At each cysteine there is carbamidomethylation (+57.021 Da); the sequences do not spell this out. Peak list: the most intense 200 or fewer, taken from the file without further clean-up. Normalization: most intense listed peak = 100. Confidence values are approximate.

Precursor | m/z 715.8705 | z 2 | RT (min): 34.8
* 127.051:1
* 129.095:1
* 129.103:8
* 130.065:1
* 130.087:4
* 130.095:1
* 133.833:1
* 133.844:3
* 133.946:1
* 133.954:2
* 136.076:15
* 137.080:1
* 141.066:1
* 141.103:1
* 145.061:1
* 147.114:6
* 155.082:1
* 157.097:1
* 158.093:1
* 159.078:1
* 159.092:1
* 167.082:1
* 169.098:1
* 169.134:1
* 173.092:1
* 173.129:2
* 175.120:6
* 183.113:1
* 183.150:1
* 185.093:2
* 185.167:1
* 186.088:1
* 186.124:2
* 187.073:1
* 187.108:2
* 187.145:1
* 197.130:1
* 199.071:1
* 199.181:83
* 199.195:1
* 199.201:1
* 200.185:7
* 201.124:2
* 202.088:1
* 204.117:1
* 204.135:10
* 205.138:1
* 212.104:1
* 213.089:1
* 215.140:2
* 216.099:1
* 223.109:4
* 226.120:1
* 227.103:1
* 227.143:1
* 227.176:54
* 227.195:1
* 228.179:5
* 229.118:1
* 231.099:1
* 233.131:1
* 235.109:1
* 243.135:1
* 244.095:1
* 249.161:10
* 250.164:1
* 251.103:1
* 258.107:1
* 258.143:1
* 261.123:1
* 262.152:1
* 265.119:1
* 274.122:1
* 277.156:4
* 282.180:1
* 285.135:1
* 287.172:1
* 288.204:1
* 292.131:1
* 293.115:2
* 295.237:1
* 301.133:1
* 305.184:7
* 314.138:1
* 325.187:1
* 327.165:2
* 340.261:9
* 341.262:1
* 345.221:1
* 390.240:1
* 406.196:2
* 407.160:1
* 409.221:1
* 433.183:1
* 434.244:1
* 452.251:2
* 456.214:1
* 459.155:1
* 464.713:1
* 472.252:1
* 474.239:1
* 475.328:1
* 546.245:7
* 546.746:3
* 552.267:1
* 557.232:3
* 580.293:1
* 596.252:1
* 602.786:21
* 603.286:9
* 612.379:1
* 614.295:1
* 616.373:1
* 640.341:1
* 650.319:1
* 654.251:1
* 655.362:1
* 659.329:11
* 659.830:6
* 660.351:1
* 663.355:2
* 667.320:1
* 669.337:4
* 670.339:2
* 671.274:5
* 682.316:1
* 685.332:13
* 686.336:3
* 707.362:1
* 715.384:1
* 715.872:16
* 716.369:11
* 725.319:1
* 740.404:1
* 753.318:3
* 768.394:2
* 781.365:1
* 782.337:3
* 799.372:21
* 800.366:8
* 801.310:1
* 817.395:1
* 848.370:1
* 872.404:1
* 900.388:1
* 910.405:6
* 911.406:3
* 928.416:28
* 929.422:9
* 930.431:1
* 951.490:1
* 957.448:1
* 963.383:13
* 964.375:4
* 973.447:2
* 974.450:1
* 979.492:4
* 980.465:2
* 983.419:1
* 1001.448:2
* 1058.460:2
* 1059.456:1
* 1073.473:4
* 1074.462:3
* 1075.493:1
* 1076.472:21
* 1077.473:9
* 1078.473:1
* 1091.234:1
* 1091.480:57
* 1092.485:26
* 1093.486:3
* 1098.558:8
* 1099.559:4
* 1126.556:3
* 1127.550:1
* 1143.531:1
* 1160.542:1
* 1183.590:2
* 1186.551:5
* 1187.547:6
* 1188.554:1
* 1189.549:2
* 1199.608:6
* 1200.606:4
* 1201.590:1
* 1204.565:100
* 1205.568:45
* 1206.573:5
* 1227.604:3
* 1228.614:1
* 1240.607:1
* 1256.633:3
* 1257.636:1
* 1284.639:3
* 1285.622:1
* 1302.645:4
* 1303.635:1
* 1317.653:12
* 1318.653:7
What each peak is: 147.114 [y1], 204.135 [y2], 305.184 [y3], 452.251 [y4], 663.355 [y6], 928.416 [y8], 464.713 [y8++], 1091.480 [y9], 546.245 [y9++], 1204.565 [y10], 602.786 [y10++], 1317.653 [y11], 659.329 [y11++], 227.176 [b2], 340.261 [b3], 768.394 [b6], 979.492 [b8], 1126.556 [b9], 1227.604 [b10], 1284.639 [b11], 129.103 [y1-H2O], 130.087 [y1-NH3], 186.124 [y2-H2O], 187.108 [y2-NH3], 287.172 [y3-H2O], 434.244 [y4-H2O], 910.405 [y8-H2O], 1073.473 [y9-H2O], 1074.462 [y9-NH3], 1186.551 [y10-H2O], 1187.547 [y10-NH3], 650.319 [y11-H2O++], 199.181 [a2], 740.404 [a6], 951.490 [a8], 1098.558 [a9], 1199.608 [a10], 1256.633 [a11], 707.362 [precursor-NH3++], 715.872 [precursor++], 141.066 [TG-H2O internal], 159.078 [TG internal], 212.104 [NP internal], 249.161 [LY-CO internal], 277.156 [LY internal], 390.240 [ILY internal], 136.076 [Y immonium], 137.080 [Y immonium M+1], 200.185 [a2 M+1], 205.138 [y2 M+1], 228.179 [b2 M+1], 250.164 [LY-CO internal M+1], 341.262 [b3 M+1], 546.746 [y9++ M+1], 603.286 [y10++ M+1], 659.830 [y11++ M+1], 716.369 [precursor++ M+1], 911.406 [y8-H2O M+1], 929.422 [y8 M+1], 930.431 [y8 M+2], 1092.485 [y9 M+1], 1093.486 [y9 M+2], 1099.559 [a9 M+1], 1127.550 [b9 M+1], 1188.554 [y10-NH3 M+1], 1200.606 [a10 M+1], 1205.568 [y10 M+1], 1206.573 [y10 M+2], 1228.614 [b10 M+1], 1257.636 [a11 M+1], 1318.653 [y11 M+1]
Interpretation: IILYENPNFTGK and a sodium ion in place of a proton (+21.982 Da), position not fixed by the fragments
How sure: highly likely, 90%
Organism: Homo sapiens
Precursor neutral mass: 1429.726 Da

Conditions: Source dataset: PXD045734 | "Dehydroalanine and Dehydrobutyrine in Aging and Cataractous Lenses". organism=Homo sapiens. Sample details: material: lens fiber cells; extract: urea-insoluble fraction. Digestion was done with trypsin. Run on Q Exactive, fragmented with HCD.